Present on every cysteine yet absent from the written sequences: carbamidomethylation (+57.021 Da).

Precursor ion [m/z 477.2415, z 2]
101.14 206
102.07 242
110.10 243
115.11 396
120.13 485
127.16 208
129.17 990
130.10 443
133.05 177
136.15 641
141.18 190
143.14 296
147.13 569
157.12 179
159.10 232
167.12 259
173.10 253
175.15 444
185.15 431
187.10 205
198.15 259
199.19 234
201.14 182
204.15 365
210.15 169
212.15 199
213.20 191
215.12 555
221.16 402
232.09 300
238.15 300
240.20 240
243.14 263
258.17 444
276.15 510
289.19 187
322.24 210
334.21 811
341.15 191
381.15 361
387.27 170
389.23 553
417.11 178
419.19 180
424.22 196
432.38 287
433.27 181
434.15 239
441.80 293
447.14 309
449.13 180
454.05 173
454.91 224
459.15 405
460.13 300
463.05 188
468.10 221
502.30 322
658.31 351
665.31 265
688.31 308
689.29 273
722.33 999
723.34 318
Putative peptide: ACGYLIEK
Conf.: 99%
Modifications: only the fixed ones
Chemical formula: C42H68N10O13S
Mass error: -0.4 ppm
Backbone bonds with an ion: 7 of 7
Precursor neutral mass: 952.468 Da
Order taken from the database: none
Peak assignments: {"129.17": "y1-H2O", "136.15": "imm Y", "147.13": "y1", "204.15": "a2", "232.09": "b2", "276.15": "y2", "289.19": "b3", "389.23": "y3", "434.15": "b4-H2O", "441.80": "y7 2+", "468.10": "precursor-H2O 2+", "502.30": "y4", "665.31": "y5", "722.33": "y6", "723.34": "y6 isotope"}

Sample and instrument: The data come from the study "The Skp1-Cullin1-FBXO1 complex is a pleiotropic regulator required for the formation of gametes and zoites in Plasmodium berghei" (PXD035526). The sample was taken from Plasmodium berghei anka. Sample details: strain: ANKA; extract: anti-HA co-immunoprecipitation. Expect fragment mass errors of up to 0.5 m/z.